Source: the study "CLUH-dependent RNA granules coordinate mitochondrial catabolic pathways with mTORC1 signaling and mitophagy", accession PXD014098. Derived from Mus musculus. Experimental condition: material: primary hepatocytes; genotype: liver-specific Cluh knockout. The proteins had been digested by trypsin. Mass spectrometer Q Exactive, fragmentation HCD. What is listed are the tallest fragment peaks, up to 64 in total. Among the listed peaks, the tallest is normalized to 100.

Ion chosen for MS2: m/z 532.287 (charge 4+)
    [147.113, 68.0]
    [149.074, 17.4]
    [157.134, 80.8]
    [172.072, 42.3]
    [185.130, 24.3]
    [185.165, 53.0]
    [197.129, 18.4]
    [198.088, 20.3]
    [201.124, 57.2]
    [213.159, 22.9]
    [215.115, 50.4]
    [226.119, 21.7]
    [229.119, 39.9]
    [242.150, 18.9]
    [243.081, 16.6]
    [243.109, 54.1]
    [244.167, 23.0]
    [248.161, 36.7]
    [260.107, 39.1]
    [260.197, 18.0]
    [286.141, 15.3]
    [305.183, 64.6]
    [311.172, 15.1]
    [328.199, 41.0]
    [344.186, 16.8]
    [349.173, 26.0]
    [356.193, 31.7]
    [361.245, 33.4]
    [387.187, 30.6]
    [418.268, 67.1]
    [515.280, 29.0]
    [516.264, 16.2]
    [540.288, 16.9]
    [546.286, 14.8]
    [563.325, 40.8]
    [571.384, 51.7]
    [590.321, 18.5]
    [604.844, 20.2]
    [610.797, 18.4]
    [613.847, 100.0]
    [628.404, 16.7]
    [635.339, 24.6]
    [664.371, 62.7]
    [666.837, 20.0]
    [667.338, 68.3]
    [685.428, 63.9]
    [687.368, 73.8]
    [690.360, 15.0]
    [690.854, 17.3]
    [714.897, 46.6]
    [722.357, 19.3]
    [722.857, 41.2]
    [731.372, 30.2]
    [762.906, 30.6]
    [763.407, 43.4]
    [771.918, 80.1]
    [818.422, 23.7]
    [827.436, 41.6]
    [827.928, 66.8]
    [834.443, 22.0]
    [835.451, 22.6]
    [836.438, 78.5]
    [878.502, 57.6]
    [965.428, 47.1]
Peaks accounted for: 613.847 (y11 2+) | 771.918 (y14 2+) | 836.438 (y15 2+) | 147.113 (y1) | 827.928 (y15-NH3 2+) | 664.371 (y12 2+) | 243.109 (b4) | 215.115 (a4) | 714.897 (y13 2+) | 763.407 (y14-NH3 2+) | 172.072 (b3) | 827.436 (y15-H2O 2+) | 328.199 (a5) | 563.325 (y10 2+) | 361.245 (y3) | 356.193 (b5) | 762.906 (y14-H2O 2+) | 604.844 (y11-H2O 2+) | 242.150 (int GAL) | 260.197 (y2)
What it could be:
  GGGALVENTTTGLSRDVHTLK 99%
PTMs: none
Elemental formula: C89H152N28O32
Calculated monoisotopic mass: 2125.1127 Da
Explained intensity: 40%
Cleavages seen: 12 of 20
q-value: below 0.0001
Precursor neutral mass: 2125.119 Da